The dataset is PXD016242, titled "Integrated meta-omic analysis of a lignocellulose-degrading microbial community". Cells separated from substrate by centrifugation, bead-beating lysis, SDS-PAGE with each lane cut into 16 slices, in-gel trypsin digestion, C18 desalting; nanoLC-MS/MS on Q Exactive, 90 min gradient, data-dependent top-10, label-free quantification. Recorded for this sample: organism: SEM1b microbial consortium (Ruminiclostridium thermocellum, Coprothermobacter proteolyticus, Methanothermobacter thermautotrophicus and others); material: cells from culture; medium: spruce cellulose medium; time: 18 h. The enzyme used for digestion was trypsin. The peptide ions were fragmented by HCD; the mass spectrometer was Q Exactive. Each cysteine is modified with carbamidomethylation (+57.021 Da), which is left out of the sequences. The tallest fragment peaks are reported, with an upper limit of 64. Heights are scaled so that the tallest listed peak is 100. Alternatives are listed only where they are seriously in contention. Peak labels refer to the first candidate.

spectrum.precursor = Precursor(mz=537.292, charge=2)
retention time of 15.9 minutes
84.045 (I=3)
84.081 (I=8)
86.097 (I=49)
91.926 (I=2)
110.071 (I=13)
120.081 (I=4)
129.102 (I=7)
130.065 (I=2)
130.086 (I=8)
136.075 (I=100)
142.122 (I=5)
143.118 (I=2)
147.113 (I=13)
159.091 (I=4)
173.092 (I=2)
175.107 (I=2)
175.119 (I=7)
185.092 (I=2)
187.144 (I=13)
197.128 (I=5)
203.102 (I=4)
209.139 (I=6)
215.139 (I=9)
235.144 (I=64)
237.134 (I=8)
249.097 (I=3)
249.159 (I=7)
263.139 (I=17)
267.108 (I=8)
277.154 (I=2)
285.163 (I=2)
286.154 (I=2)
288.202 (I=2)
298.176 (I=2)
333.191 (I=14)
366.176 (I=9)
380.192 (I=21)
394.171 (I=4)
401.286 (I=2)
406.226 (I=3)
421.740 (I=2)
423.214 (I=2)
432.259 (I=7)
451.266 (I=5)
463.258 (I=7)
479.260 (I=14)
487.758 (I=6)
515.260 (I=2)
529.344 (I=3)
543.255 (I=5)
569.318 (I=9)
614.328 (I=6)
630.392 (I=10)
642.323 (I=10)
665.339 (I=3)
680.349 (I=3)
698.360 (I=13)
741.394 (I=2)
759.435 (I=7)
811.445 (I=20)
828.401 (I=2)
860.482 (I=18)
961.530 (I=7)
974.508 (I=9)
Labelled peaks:
84.045  imm(E-H2O)
84.081  imm(K-NH3)
86.097  imm(L/I)
110.071  imm(H)
129.102  y1-H2O
130.086  y1-NH3
136.075  imm(Y)
147.113  y1
159.091  imm(W)
209.139  int(HV-CO)
235.144  a2
237.134  int(HV)
249.097  int(EH-H2O)
249.159  int(YL-CO)
263.139  b2
267.108  int(EH)
277.154  int(YL)
285.163  y4^2
286.154  int(VW)
333.191  y2
366.176  int(EHV)
380.192  int(LEH)
406.226  y6^2
423.214  int(HVW)
432.259  y3
479.260  int(LEHV)
487.758  y7^2
543.255  int(YLEH)
569.318  y4
614.328  a5
642.323  b5
680.349  y5-H2O
698.360  y5
741.394  b6
811.445  y6
974.508  y7
Best candidate: VYLEHVWK [0.99]
Modifications: none; Theoretical neutral mass: 1072.5706 Da; Bonds covered: 7 of 7; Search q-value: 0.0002; Protein match: Sugar-binding transport ATP-binding protein (COPRO5265_0369, B5Y7I8); Position in protein: 4-11; Stretches of unproven order: none
Probable second peptide in the scan: ITTETQLLR, 2+, precursor 537.81. Ions: y1 175.119, b2 215.139, y2 288.202, y3 401.286, y4 529.344, y5 630.392, y6 759.435, y7 860.482, y8 961.530